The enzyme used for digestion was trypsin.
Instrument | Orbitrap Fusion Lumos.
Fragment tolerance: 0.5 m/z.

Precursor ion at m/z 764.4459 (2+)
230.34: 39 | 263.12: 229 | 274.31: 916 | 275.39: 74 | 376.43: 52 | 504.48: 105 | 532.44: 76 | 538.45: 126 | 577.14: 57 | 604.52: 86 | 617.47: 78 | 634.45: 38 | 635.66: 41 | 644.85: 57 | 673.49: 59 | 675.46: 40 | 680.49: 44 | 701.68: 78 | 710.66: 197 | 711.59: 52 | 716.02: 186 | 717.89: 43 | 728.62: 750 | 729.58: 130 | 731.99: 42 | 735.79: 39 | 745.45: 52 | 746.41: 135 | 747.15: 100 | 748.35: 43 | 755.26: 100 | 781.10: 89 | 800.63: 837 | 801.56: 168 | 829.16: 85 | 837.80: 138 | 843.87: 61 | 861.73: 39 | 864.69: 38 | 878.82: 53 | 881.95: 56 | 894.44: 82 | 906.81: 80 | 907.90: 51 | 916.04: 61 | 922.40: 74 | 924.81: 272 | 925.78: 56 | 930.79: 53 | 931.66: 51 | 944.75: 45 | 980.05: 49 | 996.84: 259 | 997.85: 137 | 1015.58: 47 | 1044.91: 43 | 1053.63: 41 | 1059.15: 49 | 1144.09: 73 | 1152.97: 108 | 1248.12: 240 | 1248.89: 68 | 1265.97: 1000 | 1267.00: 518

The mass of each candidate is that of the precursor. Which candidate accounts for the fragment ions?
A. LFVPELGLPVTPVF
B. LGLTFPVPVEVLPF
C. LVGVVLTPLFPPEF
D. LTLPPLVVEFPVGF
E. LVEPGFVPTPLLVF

Answer: B (LGLTFPVPVEVLPF). Matched b and y ion counts: 1 for A, 12 for B, 0 for C, 1 for D and 0 for E.

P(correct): 0.99
Assigned peaks:
y2: 263.12
y3: 376.43
y5: 604.52
y7: 800.63
y9: 996.84
b5: 532.44
b7: 728.62
b9: 924.81
b10: 1053.63
b11: 1152.97
b12: 1265.97
b7-H2O: 710.66
b9-H2O: 906.81
a5: 504.48
b7-H2O isotope: 711.59
b7 isotope: 729.58
y7 isotope: 801.56
b9-H2O isotope: 907.90
b9 isotope: 925.78
y9 isotope: 997.85
b12 isotope: 1267.00